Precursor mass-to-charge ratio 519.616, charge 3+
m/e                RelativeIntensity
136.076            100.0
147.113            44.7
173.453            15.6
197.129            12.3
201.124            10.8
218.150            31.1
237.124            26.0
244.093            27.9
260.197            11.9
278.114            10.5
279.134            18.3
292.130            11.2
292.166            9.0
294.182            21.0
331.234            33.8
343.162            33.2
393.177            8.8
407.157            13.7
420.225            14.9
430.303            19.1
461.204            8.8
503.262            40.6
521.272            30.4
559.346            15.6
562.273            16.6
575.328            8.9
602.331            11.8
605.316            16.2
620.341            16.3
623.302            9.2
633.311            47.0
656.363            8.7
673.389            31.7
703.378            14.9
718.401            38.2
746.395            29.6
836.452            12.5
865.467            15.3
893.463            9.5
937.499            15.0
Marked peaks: 147.113 (y1); 218.150 (y2); 331.234 (y3); 430.303 (y4); 559.346 (y5); 673.389 (y6); 836.452 (y7); 937.499 (y8); 292.166 (b2); 420.225 (b3); 521.272 (b4); 620.341 (b5); 201.124 (y2-NH3); 656.363 (y6-NH3); 503.262 (b4-H2O); 602.331 (b5-H2O); 703.378 (b6-H2O); 244.093 (internal-NE); 278.114 (internal-YN); 292.130 (internal-YQ); 343.162 (internal-NEV); 393.177 (internal-YQT); 407.157 (internal-YNE); 136.076 (imm. Y)
Potential peptides:
- KYQTVTYNEVLAK (confidence 99%)
Elemental formula: C71H113N17O22
Theoretical neutral mass: 1555.8246 Da
Bonds covered: 11 of 12
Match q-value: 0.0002
Protein: Uridylate kinase (pyrH, Q8R6G5)
Organism: Fusobacterium nucleatum
Residues whose order the peaks leave open: K1-Y2

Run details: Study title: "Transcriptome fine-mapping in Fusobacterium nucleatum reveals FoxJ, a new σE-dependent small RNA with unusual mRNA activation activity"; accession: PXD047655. Species sampled: Fusobacterium nucleatum subsp. nucleatum ATCC 23726. The proteins were cleaved with trypsin. Note that the data were acquired on Orbitrap Fusion with HCD fragmentation.